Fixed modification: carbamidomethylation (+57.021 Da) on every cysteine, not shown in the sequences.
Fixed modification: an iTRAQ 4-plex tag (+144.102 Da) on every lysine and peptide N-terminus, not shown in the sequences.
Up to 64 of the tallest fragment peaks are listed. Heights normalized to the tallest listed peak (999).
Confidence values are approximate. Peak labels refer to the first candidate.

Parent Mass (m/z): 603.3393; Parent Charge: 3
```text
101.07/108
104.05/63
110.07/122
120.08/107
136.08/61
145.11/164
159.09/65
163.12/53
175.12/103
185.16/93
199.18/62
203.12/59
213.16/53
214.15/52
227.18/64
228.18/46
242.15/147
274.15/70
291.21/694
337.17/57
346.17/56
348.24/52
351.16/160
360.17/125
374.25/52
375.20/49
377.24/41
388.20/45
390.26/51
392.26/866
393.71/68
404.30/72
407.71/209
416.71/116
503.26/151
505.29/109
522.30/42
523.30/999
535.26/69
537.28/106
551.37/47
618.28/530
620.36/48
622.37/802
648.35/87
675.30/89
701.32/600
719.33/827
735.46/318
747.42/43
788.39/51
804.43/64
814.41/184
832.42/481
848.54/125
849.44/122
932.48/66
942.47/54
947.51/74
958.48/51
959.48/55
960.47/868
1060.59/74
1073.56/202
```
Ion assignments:
291.21	y1
392.26	y2
523.30	y3
622.37	y4
735.46	y5
848.54	y6
274.15	b1
375.20	b2
503.26	b3
618.28	b4
719.33	b5
832.42	b6
960.47	b7
1073.56	b8
374.25	y2-H2O
505.29	y3-H2O
701.32	b5-H2O
814.41	b6-H2O
942.47	b7-H2O
804.43	a6
932.48	a7
185.16	int. LV-CO
199.18	int. LL-CO
213.16	int. LV
214.15	int. LQ-CO
227.18	int. LL
242.15	int. LQ
101.07	imm(Q)
104.05	imm(M)
145.11	cleaved tag
Rank 1: ETQDTLQLLVMTK - almost certain
Calculated monoisotopic mass: 1807.0005 Da
Bond coverage: 12 of 12
Protein's organism: Mus musculus

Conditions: Sample from Mus musculus. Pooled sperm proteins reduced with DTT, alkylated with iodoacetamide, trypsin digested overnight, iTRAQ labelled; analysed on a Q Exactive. Conditions of this sample: material: sperm; itraq mix: Cmtm4 knockout and wild type. Proteins were proteolysed with trypsin. For these measurements the instrument was Q Exactive.